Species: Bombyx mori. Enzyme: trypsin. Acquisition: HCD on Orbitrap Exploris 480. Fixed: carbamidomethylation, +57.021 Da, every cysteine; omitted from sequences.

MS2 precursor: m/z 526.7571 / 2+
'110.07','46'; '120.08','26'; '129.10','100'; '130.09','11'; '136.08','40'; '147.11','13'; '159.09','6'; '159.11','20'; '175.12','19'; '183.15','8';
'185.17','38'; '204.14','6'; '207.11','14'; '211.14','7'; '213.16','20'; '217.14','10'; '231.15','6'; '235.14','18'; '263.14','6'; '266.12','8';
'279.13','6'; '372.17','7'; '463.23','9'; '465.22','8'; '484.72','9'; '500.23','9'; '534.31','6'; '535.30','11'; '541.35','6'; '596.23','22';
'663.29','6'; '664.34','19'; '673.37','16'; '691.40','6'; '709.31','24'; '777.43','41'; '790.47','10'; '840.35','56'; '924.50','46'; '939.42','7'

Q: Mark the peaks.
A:
  175.12 y1
  185.17 a2
  213.16 b2
  596.23 y4
  709.31 y5
  840.35 y6
  939.42 y7

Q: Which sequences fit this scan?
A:
1) LVMLCTCR (99%)
Likely also present: SFHQYLKPLMQGK, charge 3, m/z 526.28; its peaks: y1 147.11, y2 204.14, b3 372.17, y4 463.23, b4 500.23, b5 663.29, y6 673.37